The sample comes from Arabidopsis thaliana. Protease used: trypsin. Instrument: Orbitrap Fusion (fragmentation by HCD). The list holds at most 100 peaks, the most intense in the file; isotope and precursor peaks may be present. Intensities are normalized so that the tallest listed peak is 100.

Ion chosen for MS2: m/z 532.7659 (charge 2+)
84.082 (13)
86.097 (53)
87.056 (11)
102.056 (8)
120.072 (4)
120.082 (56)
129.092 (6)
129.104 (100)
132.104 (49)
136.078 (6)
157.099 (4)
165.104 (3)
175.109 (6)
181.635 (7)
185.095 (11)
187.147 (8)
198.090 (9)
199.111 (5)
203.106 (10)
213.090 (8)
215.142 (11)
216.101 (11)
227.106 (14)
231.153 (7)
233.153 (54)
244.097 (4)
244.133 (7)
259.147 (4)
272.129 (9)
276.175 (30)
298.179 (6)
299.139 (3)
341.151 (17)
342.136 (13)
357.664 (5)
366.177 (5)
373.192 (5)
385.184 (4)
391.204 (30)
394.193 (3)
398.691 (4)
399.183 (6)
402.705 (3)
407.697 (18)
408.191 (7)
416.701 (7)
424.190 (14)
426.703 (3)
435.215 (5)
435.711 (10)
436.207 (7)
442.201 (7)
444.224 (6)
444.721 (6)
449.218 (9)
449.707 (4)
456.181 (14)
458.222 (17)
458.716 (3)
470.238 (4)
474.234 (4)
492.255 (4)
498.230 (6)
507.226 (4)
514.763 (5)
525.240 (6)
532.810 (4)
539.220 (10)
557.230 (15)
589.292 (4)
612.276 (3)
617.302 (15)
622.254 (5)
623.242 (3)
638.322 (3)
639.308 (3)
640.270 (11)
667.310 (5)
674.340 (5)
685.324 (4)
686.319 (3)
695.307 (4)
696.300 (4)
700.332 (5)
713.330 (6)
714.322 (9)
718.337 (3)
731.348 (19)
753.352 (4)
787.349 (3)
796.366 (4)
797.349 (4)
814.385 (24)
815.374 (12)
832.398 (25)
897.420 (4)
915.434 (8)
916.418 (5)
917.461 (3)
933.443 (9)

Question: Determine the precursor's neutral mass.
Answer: 1063.517 Da, found by subtracting 1.00728 from the m/z and multiplying the difference by 2.

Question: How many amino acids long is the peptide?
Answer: A total of 9 residues.

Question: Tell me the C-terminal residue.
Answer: L/I = leucine or isoleucine.

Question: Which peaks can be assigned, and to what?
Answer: 132.104 [y(1) +L] | 233.153 [y(2) +T] | 674.340 [y(6)] | 917.461 [y(8) +KD] | 276.175 [b(2) +FK] | 391.204 [b(3) +D] | 617.302 [b(5) +PE] | 731.348 [b(6) +N] | 366.177 [b(6)^2] | 832.398 [b(7) +T] | 416.701 [b(7)^2] | 933.443 [b(8) +T] | 215.142 [y(2)-H2O] | 259.147 [b(2)-NH3] | 373.192 [b(3)-H2O] | 713.330 [b(6)-H2O] | 714.322 [b(6)-NH3] | 357.664 [b(6)-NH3^2] | 814.385 [b(7)-H2O] | 815.374 [b(7)-NH3] | 407.697 [b(7)-H2O^2] | 408.191 [b(7)-NH3^2] | 915.434 [b(8)-H2O] | 916.418 [b(8)-NH3] | 458.222 [b(8)-H2O^2] | 458.716 [b(8)-NH3^2] | 175.109 [internal TT-CO] | 185.095 [internal DP-CO] | 198.090 [internal NT-H2O] | 199.111 [internal PE-CO] | 203.106 [internal TT] | 213.090 [internal DP] | 216.101 [internal NT] | 227.106 [internal PE] | 244.097 [internal EN] | 244.133 [internal KD] | 341.151 [internal PEN] | 342.136 [internal DPE] | 442.201 [internal PENT] | 456.181 [internal DPEN] | 84.082 [imm. K-NH3] | 86.097 [imm. L/I] | 87.056 [imm. N] | 102.056 [imm. E] | 120.082 [imm. F]

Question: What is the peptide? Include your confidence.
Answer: FKDPENTTL
Reliability: very high